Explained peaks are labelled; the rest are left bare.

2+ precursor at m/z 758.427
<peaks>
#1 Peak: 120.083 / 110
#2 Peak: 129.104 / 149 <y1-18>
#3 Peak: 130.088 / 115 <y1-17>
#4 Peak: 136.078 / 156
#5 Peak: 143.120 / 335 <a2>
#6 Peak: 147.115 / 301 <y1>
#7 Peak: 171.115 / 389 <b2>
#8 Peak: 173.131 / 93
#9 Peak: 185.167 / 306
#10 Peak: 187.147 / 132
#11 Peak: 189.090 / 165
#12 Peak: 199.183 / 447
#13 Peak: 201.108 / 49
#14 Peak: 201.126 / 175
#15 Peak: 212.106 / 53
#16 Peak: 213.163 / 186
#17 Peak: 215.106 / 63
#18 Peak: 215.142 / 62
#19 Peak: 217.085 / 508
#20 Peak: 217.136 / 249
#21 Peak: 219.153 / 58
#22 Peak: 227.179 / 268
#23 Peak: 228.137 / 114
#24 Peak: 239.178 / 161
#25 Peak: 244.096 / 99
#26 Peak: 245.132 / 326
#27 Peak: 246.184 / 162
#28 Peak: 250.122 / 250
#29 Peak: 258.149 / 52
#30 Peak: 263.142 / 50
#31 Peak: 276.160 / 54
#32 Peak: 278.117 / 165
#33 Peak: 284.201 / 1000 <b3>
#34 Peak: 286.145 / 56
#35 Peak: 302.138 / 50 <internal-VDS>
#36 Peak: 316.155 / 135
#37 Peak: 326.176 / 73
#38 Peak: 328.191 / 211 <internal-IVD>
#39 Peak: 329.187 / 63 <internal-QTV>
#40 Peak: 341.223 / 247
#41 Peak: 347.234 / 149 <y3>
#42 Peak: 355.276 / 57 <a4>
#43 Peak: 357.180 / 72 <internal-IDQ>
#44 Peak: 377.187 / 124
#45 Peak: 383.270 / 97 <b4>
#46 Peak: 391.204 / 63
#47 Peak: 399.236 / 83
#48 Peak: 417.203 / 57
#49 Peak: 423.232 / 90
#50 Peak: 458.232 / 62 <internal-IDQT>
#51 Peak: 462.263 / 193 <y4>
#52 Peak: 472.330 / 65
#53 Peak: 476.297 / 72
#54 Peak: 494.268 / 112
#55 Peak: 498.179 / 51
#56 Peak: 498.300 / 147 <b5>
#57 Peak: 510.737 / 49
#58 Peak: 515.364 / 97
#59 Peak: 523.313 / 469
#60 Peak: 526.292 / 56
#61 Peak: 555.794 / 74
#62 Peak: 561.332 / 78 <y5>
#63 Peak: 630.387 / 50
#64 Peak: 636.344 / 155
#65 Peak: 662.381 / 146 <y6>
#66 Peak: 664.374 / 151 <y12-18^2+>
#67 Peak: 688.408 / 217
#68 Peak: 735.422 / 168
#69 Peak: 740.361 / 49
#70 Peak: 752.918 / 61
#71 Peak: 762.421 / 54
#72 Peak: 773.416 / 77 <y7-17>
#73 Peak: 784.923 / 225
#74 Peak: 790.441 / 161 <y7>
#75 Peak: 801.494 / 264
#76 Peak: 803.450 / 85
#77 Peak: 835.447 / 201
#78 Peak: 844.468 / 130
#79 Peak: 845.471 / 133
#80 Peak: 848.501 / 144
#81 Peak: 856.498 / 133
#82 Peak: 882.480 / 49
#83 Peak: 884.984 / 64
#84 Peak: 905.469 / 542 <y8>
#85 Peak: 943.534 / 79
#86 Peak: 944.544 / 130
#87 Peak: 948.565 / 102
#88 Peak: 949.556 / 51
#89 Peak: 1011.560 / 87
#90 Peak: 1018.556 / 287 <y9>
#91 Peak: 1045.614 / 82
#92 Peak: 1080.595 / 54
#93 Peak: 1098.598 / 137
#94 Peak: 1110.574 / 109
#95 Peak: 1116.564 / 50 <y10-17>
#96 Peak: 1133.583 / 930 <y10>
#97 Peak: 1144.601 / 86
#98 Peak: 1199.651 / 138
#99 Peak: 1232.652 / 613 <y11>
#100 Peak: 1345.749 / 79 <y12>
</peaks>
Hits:
  GIIVDIDQTVDSIK (confidence 0.99)
Chemical formula: C66H114N16O24 | Matched intensity: 40% | Backbone bonds with an ion: 11 of 13 | Organism: Carnobacterium maltaromaticum | Precursor neutral mass: 1514.839 Da | Residues the ladder does not order: G1-I2, S12-I13
Probable co-eluting peptide: SEVTSYIAGLAFEK (2+), giving b2 217.085, y2 276.160, b3 316.155, b4 417.203, y3 423.232, y4 494.268, y8 848.501, y9 1011.560, y10 1098.598, y11 1199.651

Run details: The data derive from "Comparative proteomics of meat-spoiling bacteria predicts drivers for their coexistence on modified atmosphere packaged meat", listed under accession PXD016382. Sample conditions: material: bacterial cells; medium: meat simulation medium; time: exponential growth phase. Enzymatic digestion was performed using trypsin. Spectra were recorded on Q Exactive HF-X using HCD fragmentation.